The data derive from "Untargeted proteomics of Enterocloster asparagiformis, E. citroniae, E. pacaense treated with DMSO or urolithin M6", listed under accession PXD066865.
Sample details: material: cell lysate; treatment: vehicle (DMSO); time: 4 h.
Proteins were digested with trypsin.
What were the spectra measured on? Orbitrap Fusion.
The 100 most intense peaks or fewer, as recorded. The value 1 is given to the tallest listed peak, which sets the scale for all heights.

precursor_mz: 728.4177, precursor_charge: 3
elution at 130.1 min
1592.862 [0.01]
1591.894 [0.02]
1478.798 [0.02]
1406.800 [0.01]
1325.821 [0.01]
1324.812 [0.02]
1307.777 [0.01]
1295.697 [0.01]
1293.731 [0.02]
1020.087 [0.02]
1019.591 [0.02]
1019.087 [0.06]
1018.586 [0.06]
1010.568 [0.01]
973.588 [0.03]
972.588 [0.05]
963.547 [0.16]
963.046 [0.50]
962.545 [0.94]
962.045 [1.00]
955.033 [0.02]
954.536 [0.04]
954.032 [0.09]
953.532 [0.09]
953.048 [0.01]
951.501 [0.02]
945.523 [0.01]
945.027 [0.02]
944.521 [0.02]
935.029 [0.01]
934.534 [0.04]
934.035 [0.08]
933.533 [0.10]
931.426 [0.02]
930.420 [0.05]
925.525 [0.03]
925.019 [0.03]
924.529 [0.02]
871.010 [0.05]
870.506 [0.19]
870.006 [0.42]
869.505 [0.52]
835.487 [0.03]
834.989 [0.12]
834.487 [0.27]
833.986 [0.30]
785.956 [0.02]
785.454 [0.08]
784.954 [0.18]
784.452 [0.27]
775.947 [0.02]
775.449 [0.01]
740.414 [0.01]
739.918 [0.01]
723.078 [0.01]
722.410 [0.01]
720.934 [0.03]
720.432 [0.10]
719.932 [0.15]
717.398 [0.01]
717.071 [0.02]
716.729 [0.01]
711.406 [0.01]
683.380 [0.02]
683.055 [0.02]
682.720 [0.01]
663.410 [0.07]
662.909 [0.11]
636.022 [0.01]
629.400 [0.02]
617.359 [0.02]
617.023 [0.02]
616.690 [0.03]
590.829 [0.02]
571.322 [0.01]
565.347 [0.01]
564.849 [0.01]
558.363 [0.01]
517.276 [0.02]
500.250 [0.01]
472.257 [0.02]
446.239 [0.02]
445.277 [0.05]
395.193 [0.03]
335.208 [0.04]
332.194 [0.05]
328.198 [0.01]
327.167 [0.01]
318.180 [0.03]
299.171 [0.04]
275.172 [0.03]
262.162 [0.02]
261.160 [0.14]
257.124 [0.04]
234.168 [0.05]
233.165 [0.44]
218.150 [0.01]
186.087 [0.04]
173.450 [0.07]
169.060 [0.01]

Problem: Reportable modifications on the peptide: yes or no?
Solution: No modifications to list.

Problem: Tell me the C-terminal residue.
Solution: That is lysine (K).

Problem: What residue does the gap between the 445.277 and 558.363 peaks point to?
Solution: With a residue mass of 113.084, leucine or isoleucine (L/I) matches the gap of 113.086.

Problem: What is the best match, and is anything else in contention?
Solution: FLGQAVENPVRPFVAILGGAK
Assignment confidence: 99%

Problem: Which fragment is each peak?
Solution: y2 218.150 | y3 275.172 | y4 332.194 | y5 445.277 | y6 558.363 | y7 629.400 | y10 972.588 | y11^2+ 564.849 | y13 1324.812 | y13^2+ 662.909 | y14^2+ 719.932 | y15^2+ 784.452 | y16^2+ 833.986 | y17^2+ 869.505 | y18^2+ 933.533 | y19^2+ 962.045 | y20^2+ 1018.586 | b2 261.160 | b3 318.180 | b4 446.239 | b5 517.276 | y13-NH3 1307.777 | y15-H2O^2+ 775.449 | y18-H2O^2+ 924.529 | y18-NH3^2+ 925.019 | y19-H2O^2+ 953.048 | y19-NH3^2+ 953.532 | b5-NH3 500.250 | a2 233.165 | prec-H2O^3+ 722.410 | internal GQ 186.087 | internal GQA 257.124 | internal LGQ 299.171 | a2 M+1 234.168 | b2 M+1 262.162 | y11^2+ M+1 565.347 | y13^2+ M+1 663.410 | y14^2+ M+1 720.432 | y14^2+ M+2 720.934 | y15-H2O^2+ M+1 775.947 | y15^2+ M+1 784.954 | y15^2+ M+2 785.454 | y15^2+ M+3 785.956 | y16^2+ M+1 834.487 | y16^2+ M+2 834.989 | y16^2+ M+3 835.487 | y17^2+ M+1 870.006 | y17^2+ M+2 870.506 | y17^2+ M+3 871.010 | y18-NH3^2+ M+1 925.525 | y18^2+ M+1 934.035 | y18^2+ M+2 934.534 | y18^2+ M+3 935.029 | y19-NH3^2+ M+1 954.032 | y19-NH3^2+ M+2 954.536 | y19-NH3^2+ M+3 955.033 | y19^2+ M+1 962.545 | y19^2+ M+2 963.046 | y19^2+ M+3 963.547 | y10 M+1 973.588 | y20^2+ M+1 1019.087 | y20^2+ M+2 1019.591 | y20^2+ M+3 1020.087 | y13 M+1 1325.821